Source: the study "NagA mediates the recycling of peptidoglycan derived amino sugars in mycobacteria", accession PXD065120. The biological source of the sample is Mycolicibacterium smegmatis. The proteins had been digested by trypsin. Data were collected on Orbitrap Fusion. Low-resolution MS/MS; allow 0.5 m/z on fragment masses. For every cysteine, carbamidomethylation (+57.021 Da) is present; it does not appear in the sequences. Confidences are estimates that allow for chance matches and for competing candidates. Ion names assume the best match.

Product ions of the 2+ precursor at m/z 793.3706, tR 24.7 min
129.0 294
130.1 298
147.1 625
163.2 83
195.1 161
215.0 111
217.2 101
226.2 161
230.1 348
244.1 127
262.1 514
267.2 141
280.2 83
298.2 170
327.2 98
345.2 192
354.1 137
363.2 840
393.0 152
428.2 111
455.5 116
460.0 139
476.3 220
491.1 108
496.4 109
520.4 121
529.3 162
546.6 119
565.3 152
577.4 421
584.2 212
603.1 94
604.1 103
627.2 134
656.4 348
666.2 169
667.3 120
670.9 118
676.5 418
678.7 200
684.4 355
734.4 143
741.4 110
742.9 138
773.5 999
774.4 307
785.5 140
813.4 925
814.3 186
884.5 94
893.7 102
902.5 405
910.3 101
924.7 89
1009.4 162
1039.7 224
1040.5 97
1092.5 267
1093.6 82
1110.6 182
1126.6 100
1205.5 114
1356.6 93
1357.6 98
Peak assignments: 147.1 -> y1, 262.1 -> y2, 363.2 -> y3, 476.3 -> y4, 577.4 -> y5, 676.5 -> y6, 773.5 -> y7, 902.5 -> y8, 1039.7 -> y9, 520.4 -> y9^2+, 1126.6 -> y10, 1356.6 -> y12, 742.9 -> y13^2+, 230.1 -> b2, 345.2 -> b3, 460.0 -> b4, 684.4 -> b6, 813.4 -> b7, 910.3 -> b8, 1009.4 -> b9, 1110.6 -> b10, 130.1 -> y1-NH3, 244.1 -> y2-H2O, 884.5 -> y8-H2O, 327.2 -> b3-H2O, 529.3 -> b5-H2O, 666.2 -> b6-H2O, 1092.5 -> b10-H2O, 1205.5 -> b11-H2O, 656.4 -> a6, 774.4 -> y7 iso1, 814.3 -> b7 iso1, 1040.5 -> y9 iso1, 1093.6 -> b10-H2O iso1, 1357.6 -> y12 iso1
Top hit: TQDDSHEPVTITDK (very strong, 99%)
Modified residues: none | Precursor mass error: -0.1 ppm | Explained intensity: 72% | Bond coverage: 13 of 13 | Protein match: Protein GrpE (grpE, A0QQC9) | Position in protein: 2-15 | Organism: Mycolicibacterium smegmatis | Observed mass: 1584.727 Da | Order not shown by the fragments: none